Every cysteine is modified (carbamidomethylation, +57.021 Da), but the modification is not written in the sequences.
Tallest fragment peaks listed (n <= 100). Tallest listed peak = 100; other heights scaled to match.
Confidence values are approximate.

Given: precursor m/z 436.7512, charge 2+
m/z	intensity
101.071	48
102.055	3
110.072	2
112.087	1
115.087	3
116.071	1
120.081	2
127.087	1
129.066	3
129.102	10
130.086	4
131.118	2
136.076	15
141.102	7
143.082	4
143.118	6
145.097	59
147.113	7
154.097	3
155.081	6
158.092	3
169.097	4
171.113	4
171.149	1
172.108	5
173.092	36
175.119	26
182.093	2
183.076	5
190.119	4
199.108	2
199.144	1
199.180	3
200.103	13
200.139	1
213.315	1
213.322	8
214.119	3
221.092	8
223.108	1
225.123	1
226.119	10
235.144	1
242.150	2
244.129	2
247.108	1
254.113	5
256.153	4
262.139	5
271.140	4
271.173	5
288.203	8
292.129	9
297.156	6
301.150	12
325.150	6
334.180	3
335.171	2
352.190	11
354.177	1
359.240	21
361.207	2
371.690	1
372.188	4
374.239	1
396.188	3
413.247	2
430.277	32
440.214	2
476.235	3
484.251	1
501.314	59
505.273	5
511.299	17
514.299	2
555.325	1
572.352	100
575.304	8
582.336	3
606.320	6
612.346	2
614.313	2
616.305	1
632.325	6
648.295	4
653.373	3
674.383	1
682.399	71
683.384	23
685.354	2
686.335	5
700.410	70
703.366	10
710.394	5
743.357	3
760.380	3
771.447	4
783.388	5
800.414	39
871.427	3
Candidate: TAQAAAALR
Probability: 99%
Modified residues: none; Intensity explained: 58%; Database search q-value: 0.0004; From protein: Galactokinase (GALK1, P51570); Order not shown by the fragments: none
Matched peaks:
Q immonium	101.071
R-NH3 immonium	112.087
AA-CO internal	115.087
AA internal	143.082
a2+	145.097
b2-H2O+	155.081
y1-NH3+	158.092
AQ-CO internal	172.108
b2+	173.092
y1+	175.119
AQ internal	200.103
AAA internal	214.119
AQA internal	271.140
y2-NH3+	271.173
y2+	288.203
b3+	301.150
b4-H2O+	354.177
y3+	359.240
b4+	372.188
y4-NH3+	413.247
y4+	430.277
y5+	501.314
y6-NH3+	555.325
y6+	572.352
y7-NH3+	683.384
y7+	700.410
y8+	771.447

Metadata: This sample is of Homo sapiens origin. The proteins were cleaved with trypsin. Source instrument: Q Exactive HF. These are deconvoluted peaks, so an ion of higher charge, the precursor included, can appear at its 1+ m/z.